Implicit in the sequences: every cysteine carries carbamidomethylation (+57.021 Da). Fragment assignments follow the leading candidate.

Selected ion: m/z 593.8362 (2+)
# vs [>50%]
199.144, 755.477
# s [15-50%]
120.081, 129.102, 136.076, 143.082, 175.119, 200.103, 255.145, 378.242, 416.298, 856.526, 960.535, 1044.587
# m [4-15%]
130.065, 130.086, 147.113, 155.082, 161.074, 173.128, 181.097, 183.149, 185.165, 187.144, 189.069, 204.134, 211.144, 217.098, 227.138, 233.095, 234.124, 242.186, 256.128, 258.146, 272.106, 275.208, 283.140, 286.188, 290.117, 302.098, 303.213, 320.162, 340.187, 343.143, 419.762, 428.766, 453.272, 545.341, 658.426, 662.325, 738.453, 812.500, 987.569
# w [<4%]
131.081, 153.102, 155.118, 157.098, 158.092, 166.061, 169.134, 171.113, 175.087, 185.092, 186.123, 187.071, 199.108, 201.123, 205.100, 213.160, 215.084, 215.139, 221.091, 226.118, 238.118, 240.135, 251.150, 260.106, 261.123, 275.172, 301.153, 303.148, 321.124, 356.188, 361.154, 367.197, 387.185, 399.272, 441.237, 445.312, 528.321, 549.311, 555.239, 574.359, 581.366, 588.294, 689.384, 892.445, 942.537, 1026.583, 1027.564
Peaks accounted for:
y1 175.12
y2 303.21
y3 416.30
y4 545.34
y5 658.43
y6 755.48
y6(2+) 378.24
y7 856.53
y7(2+) 428.77
y8 987.57
y9 1044.59
b2 143.08
b3 200.10
y1-NH3 158.09
y2-NH3 286.19
y3-NH3 399.27
y6-NH3 738.45
y7-H2O(2+) 419.76
y9-H2O 1026.58
y9-NH3 1027.56
y10-H2O(2+) 549.31
internal GM-CO 161.07
internal TP-CO 171.11
internal TP-H2O 181.10
internal PL-CO 183.15
internal GM 189.07
internal TP 199.11
internal MT-CO 205.10
internal PL 211.14
internal MT-H2O 215.08
internal MT 233.10
internal LK 242.19
internal AGM 260.11
internal GMT-H2O 272.11
internal GMT 290.12
internal PLE 340.19
internal AGMT 361.15
internal TPLE 441.24
internal PLEL 453.27
internal PLELK 581.37
First choice: AAGMTPLELKR 0.99
Modified residues: none
Elemental formula: C51H91N15O15S
Error: +3.3 ppm
Intensity explained: 52%
Bonds covered: 9 of 10
From protein: Chaperonin GroEL (groEL, Q73NH7)
Location: 107-117
Species: Treponema denticola
Measured neutral mass: 1185.658 Da
Cleavage: one end was not made by the enzyme

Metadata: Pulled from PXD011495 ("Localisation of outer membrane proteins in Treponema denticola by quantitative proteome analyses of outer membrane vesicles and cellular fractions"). Source species: Treponema denticola ATCC 35405. Proteolysis: trypsin. Acquired on Q Exactive.